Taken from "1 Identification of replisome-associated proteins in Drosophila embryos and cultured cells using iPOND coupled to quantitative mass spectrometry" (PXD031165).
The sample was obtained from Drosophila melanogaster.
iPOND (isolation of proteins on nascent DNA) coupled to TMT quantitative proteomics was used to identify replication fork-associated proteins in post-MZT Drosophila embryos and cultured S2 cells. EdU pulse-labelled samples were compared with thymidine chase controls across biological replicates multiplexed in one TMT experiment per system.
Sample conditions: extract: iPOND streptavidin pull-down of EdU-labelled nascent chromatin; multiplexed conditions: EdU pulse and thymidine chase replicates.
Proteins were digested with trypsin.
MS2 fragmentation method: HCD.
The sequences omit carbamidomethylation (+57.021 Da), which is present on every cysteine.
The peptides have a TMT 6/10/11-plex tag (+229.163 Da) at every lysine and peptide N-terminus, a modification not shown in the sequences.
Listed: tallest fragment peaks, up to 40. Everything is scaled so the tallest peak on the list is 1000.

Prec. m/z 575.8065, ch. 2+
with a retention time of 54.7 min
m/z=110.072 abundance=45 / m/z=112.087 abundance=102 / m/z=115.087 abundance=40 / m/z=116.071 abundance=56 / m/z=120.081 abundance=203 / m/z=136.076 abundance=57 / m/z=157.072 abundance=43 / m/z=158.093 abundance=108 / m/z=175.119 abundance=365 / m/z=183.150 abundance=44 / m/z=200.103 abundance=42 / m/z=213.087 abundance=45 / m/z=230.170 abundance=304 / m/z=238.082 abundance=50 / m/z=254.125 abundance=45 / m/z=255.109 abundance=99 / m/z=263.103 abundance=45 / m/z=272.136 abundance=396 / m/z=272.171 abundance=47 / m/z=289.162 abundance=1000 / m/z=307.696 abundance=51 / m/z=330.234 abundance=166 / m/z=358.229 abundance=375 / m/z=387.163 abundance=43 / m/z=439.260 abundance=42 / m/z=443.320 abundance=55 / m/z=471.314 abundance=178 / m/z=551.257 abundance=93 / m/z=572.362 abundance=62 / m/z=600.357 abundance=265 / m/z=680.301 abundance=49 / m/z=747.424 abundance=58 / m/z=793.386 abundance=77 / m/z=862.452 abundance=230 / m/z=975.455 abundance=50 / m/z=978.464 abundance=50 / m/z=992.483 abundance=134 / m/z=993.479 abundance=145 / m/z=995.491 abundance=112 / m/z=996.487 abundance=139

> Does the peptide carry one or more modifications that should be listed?
None.

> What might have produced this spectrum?
QIEFDNR
ID confidence: 99%

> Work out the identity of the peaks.
mz,ion
112.087,immonium R-NH3
120.081,immonium F
158.093,y(1)-NH3+
175.119,y(1)+
230.170,intact tag
263.103,FD internal
272.136,y(2)-NH3+
289.162,y(2)+
330.234,a(1)+
358.229,b(1)+
387.163,y(3)-NH3+
443.320,a(2)+
471.314,b(2)+
551.257,y(4)+
572.362,a(3)+
600.357,b(3)+
680.301,y(5)+
747.424,b(4)+
793.386,y(6)+
862.452,b(5)+

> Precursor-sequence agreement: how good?
Error +0.3 ppm vs. calculated m/z 575.8063.

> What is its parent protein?
NADH dehydrogenase [ubiquinone] iron-sulfur protein 4, mitochondrial (ND-18, Q9VWI0), residues 105 to 111.

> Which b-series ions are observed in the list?
b1, b2, b3, b4 and b5.

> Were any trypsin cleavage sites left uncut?
The peptide contains none.